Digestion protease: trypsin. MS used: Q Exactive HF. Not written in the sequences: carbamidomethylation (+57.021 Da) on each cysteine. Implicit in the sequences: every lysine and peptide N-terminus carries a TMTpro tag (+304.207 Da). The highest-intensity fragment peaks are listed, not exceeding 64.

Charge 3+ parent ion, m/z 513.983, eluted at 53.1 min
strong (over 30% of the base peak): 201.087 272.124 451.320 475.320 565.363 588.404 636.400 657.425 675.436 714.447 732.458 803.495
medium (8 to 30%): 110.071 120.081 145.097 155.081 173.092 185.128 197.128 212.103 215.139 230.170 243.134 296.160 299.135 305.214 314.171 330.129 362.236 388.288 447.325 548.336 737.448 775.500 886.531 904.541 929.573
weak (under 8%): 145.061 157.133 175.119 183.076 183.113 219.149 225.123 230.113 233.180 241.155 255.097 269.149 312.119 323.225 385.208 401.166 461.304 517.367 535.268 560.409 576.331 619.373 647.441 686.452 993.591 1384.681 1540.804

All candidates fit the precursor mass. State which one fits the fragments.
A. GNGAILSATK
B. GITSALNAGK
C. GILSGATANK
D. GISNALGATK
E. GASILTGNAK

Option C: GILSGATANK.

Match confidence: 99%
Assigned peaks:
451.32,y1
565.36,y2
636.40,y3
737.45,y4
362.24,b1
475.32,b2
588.40,b3
675.44,b4
732.46,b5
803.50,b6
904.54,b7
548.34,y2-NH3
619.37,y3-NH3
657.43,b4-H2O
714.45,b5-H2O
886.53,b7-H2O
447.33,a2
560.41,a3
647.44,a4
775.50,a6
145.06,internal SG
145.10,internal AT-CO
155.08,internal AT-H2O
173.09,internal AT
212.10,internal GAT-H2O
230.11,internal GAT
305.21,cleaved tag